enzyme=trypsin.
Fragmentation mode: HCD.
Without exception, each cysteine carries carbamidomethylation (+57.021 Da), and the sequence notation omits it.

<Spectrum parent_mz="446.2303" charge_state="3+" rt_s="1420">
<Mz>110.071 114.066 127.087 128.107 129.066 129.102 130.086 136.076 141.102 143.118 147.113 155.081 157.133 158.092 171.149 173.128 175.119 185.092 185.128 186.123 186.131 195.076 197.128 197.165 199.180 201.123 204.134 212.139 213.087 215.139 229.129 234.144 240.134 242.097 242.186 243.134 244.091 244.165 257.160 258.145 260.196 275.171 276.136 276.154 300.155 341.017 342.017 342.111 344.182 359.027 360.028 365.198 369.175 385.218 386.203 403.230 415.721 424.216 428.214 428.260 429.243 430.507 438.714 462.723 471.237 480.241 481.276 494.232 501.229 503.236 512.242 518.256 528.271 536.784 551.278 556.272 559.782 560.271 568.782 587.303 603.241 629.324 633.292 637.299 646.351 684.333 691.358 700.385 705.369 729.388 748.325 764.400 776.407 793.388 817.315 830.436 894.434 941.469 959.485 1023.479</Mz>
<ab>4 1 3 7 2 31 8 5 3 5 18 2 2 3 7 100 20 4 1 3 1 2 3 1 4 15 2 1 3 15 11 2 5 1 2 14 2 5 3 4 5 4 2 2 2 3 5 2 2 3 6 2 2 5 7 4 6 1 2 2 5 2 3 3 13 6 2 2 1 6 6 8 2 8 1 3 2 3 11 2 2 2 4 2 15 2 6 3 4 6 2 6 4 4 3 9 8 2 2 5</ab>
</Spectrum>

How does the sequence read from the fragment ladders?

Since the precursor at m/z 446.2303 has charge 3+, its neutral mass is 1335.669 Da.

y ladder (C-terminus first), start = water + proton (19.018):
y1 147.113: +128.095 = K
y2 275.171: +128.058 = Q
y3 403.230: +128.059 = Q
y4 518.256: +115.026 = D
y5 646.351: +128.095 = K
y6 793.388: +147.037 = M(+15.99)
y7 894.434: +101.046 = T
y8 1023.479: +129.045 = E
Whole peptide (MH+) minus the last y ion: 313.20 = an unassigned stretch

From these steps alone: {313.20}ETM[Oxidation]KDQQK.

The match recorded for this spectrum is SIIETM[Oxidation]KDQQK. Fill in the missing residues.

SII weighs 313.200, for the gap of 313.20.
Total: 1335.670 Da calculated, 1335.669 Da from the precursor.

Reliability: firm
Peak annotations: 147.113 -> y1, 275.171 -> y2, 403.230 -> y3, 518.256 -> y4, 646.351 -> y5, 793.388 -> y6, 894.434 -> y7, 1023.479 -> y8, 512.242 -> y8^2, 568.782 -> y9^2, 201.123 -> b2, 129.102 -> y1-H2O, 130.086 -> y1-NH3, 257.160 -> y2-H2O, 258.145 -> y2-NH3, 385.218 -> y3-H2O, 386.203 -> y3-NH3, 501.229 -> y4-NH3, 629.324 -> y5-NH3, 729.388 -> y6-CH4SO, 830.436 -> y7-CH4SO, 438.714 -> y7-H2O^2, 480.241 -> y8-CH4SO^2, 503.236 -> y8-H2O^2, 536.784 -> y9-CH4SO^2, 559.782 -> y9-H2O^2, 560.271 -> y9-NH3^2, 173.128 -> a2, 215.139 -> int IE-CO, 243.134 -> int IE, 244.091 -> int DQ, 276.136 -> int M[Oxidation]K, 344.182 -> int IET